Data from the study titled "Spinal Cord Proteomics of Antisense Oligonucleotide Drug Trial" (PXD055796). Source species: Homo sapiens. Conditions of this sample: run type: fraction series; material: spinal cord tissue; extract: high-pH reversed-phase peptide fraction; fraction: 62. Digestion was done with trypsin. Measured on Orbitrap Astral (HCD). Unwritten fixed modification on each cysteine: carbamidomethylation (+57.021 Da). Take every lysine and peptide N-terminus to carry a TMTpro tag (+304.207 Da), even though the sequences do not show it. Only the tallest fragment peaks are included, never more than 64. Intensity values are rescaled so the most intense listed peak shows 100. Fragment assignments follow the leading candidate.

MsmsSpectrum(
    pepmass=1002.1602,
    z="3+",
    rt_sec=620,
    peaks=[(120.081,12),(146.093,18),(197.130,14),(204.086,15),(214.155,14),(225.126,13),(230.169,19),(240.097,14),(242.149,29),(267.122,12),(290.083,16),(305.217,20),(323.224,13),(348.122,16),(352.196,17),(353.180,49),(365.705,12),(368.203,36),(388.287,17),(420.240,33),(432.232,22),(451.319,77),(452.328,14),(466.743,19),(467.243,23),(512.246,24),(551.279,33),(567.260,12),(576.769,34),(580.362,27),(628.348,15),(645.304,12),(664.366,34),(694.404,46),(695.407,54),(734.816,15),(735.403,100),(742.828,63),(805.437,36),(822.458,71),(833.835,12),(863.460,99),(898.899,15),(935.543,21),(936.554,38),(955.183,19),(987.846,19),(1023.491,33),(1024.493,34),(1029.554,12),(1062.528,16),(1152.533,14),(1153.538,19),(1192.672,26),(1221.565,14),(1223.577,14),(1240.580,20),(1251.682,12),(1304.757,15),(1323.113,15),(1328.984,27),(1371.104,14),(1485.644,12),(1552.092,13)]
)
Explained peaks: y1+ = 451.32, y2+ = 580.36, y3+ = 694.40, y4+ = 822.46, y5+ = 935.54, y8+ = 1304.76, b1+ = 420.24, b2+ = 551.28, b3+ = 664.37, b4+ = 735.40, b5+ = 863.46, b6+ = 1023.49, b7+ = 1152.53, y4-NH3+ = 805.44, b8-H2O+ = 1221.57, int MSE = 348.12, b6+ M+1 = 1024.49, b7+ M+1 = 1153.54
Assignment: DMLAQCESNMSELQQLQNEK
How sure: 0.99
PTMs: only the fixed ones; Formula: C111[13C]14H208N30[15N]4O44S3; Precursor error: -0.3 ppm; Share of listed intensity explained: 44%; Protein match: Serine/threonine-protein kinase 10 (STK10, O94804); Observed mass: 3003.459 Da; Order taken from the database: S8-E12, L13-Q15